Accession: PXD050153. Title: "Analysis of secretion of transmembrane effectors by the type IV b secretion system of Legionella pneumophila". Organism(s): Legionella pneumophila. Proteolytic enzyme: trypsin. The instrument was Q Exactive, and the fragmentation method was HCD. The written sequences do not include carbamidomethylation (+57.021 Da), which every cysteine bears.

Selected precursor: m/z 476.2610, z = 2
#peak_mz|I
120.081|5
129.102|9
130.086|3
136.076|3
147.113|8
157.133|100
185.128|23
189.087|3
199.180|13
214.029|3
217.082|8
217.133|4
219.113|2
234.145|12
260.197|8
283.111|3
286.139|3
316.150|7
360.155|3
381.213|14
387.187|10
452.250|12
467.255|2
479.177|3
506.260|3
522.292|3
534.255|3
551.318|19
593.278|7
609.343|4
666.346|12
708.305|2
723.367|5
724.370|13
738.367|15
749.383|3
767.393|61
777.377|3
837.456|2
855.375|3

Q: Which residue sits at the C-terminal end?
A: Residue: lysine (K).

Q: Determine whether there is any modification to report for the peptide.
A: No, there is none to report.

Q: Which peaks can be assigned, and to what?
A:
mz,ion
120.081,Imm-F
129.102,y1-H2O
130.086,y1-NH3
147.113,y1
157.133,a2
185.128,b2
189.087,int TD-CO
217.082,int TD
219.113,int AF
234.145,y2
286.139,int DVA
316.150,int TDV
381.213,y3
387.187,int TDVA
452.250,y4
467.255,p-H2O++
551.318,y5
666.346,y6
749.383,y7-H2O
767.393,y7

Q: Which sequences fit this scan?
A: AITDVAFSK (very strong)

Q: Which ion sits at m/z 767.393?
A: Peak at m/z 767.393, assigned y7: the last 7 residues (TDVAFSK), charge 1+.